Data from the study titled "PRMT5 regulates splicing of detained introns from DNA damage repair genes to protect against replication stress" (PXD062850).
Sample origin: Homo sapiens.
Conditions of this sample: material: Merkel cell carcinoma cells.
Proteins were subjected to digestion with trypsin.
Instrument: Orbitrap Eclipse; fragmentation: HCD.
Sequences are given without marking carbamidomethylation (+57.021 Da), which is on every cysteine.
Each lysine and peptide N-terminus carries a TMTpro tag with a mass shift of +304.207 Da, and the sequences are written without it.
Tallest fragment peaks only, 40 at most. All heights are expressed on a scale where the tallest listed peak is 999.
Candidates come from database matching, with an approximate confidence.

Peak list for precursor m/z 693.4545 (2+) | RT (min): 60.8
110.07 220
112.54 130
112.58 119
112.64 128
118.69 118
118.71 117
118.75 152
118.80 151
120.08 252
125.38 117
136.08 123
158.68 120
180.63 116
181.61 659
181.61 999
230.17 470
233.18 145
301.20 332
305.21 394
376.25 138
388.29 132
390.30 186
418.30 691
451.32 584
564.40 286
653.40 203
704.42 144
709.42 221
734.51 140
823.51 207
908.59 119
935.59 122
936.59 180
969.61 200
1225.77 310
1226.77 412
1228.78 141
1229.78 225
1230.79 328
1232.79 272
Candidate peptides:
  LFSGILK (0.90)
  IFSGLLK (0.05)
Elemental formula: C54[13C]14H114N10[15N]4O15 | Theoretical neutral mass: 1384.8939 Da | Error: +0.4 ppm | Share of listed intensity explained: 28% | Bonds covered: 5 of 6 | Measured neutral mass: 1384.894 Da
Peak annotations (top candidate):
110.07 220 ?
112.54 130 ?
112.58 119 ?
112.64 128 ?
118.69 118 ?
118.71 117 ?
118.75 152 ?
118.80 151 ?
120.08 252 F immonium
125.38 117 ?
136.08 123 ?
158.68 120 ?
180.63 116 ?
181.61 659 ?
181.61 999 ?
230.17 470 ?
233.18 145 ?
301.20 332 ?
305.21 394 cleaved tag
376.25 138 ?
388.29 132 ?
390.30 186 a1
418.30 691 b1
451.32 584 y1
564.40 286 y2
653.40 203 ?
704.42 144 ?
709.42 221 b4
734.51 140 y4
823.51 207 ?
908.59 119 ?
935.59 122 b6
936.59 180 ?
969.61 200 ?
1225.77 310 ?
1226.77 412 ?
1228.78 141 ?
1229.78 225 ?
1230.79 328 ?
1232.79 272 ?